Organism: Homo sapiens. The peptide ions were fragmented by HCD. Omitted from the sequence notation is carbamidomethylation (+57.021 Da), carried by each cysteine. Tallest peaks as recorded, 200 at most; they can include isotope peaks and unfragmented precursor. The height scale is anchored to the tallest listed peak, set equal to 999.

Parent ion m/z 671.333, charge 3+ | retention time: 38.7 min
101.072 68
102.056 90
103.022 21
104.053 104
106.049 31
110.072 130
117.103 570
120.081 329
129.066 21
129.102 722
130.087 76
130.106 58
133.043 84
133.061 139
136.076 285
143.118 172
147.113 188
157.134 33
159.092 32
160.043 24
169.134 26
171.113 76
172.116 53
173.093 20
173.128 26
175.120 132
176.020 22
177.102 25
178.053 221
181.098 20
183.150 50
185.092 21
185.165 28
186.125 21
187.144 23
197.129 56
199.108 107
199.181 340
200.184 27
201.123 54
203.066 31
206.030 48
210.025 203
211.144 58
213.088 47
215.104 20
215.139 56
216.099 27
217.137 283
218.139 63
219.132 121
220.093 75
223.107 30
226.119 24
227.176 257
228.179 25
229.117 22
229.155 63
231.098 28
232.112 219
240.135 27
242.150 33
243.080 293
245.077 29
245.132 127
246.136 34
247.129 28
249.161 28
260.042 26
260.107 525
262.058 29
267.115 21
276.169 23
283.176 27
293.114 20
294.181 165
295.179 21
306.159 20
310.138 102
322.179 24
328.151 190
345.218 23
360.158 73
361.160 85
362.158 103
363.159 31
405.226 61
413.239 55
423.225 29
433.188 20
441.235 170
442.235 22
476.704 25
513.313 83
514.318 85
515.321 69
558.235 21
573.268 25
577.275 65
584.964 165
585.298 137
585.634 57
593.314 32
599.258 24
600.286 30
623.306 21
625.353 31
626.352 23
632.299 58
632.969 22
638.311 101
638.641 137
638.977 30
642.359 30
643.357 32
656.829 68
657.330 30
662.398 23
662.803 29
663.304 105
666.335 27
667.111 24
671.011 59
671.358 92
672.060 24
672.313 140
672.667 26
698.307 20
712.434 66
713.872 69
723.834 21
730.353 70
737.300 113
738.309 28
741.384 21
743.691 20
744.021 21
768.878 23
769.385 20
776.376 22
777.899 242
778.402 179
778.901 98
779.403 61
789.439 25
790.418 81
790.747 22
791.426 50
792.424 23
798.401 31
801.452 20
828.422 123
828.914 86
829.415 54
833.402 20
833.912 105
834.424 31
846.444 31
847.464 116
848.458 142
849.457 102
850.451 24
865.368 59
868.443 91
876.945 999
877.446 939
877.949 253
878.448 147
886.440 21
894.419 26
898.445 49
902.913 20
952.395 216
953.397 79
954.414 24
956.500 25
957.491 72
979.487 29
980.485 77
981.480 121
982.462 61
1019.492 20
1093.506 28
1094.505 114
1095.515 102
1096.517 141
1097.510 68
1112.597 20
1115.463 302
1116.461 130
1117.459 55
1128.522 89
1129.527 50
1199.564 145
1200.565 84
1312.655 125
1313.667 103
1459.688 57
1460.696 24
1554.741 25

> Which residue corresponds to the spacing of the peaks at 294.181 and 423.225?
The interval measures 129.044 and matches glutamate (E), residue mass 129.043.

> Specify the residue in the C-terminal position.
Lysine, i.e. K.

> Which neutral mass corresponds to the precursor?
2010.977 Da. Working: subtract the proton mass 1.00728 from the m/z, then multiply by 3.

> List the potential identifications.
VCPTEIIAFSDRAEEFK
Match confidence: confident, 99%
Other possibilities: none

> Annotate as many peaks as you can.
147.113 is y1+, 294.181 is y2+, 423.225 is y3+, 623.306 is y5+, 1128.522 is y9+, 1199.564 is y10+, 600.286 is y10++, 1312.655 is y11+, 656.829 is y11++, 777.899 is y13++, 828.422 is y14++, 876.945 is y15++, 584.964 is y15+++, 638.311 is y16+++, 260.107 is b2+, 129.102 is y1-H2O+, 130.087 is y1-NH3+, 276.169 is y2-H2O+, 768.878 is y13-H2O++, 868.443 is y15-NH3++, 232.112 is a2+, 310.138 is internal-PTE-H2O, 328.151 is internal-PTE, 441.235 is internal-PTEI, 625.353 is internal-PTEIIA, 102.056 is Imm-E, 120.081 is Imm-F, 133.043 is Imm-C(cam), 130.106 is y1-H2O+ iso1, 442.235 is internal-PTEI iso1, 585.298 is y15+++ iso1, 585.634 is y15+++ iso2, 626.352 is internal-PTEIIA iso1, 638.641 is y16+++ iso1, 638.977 is y16+++ iso2, 657.330 is y11++ iso1, 769.385 is y13-H2O++ iso1, 778.402 is y13++ iso1, 778.901 is y13++ iso2, 779.403 is y13++ iso3, 877.446 is y15++ iso1, 877.949 is y15++ iso2, 878.448 is y15++ iso3, 1129.527 is y9+ iso1, 1200.565 is y10+ iso1, 1313.667 is y11+ iso1